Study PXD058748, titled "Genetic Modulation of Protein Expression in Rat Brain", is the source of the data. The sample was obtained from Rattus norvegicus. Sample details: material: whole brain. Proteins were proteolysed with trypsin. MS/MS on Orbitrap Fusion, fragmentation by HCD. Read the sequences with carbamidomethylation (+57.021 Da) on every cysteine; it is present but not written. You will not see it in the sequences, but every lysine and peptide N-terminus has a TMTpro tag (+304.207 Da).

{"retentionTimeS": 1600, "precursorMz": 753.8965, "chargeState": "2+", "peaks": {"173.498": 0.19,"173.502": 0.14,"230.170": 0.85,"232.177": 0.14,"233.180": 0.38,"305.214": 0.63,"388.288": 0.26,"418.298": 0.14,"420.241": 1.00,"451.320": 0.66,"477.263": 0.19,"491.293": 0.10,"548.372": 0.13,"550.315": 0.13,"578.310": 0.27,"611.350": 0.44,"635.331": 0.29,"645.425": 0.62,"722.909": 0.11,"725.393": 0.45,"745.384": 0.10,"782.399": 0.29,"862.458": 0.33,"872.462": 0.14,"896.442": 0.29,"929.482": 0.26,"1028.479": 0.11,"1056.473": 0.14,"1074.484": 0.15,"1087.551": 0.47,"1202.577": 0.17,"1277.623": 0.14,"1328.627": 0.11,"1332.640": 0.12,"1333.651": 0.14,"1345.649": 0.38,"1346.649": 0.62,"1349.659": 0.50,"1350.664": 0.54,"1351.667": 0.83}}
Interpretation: DGTGFNCK, 99%
PTMs: only the fixed ones; Calculated monoisotopic mass: 1505.7794 Da; Error: -0.6 ppm; Bond coverage: 7 of 7; Source protein: Dmx-like 2 (Dmxl2, F1M3W5); Protein positions: 1783-1790
Peaks accounted for: cleaved tag = 305.21 | b1 = 420.24 | y1 = 451.32 | b2 = 477.26 | a3 = 550.32 | b3 = 578.31 | y2 = 611.35 | b4 = 635.33 | y3 = 725.39 | p-NH3^2+ = 745.38 | b5 = 782.40 | y4 = 872.46 | b6 = 896.44 | y5 = 929.48 | a7 = 1028.48 | b7 = 1056.47 | y7 = 1087.55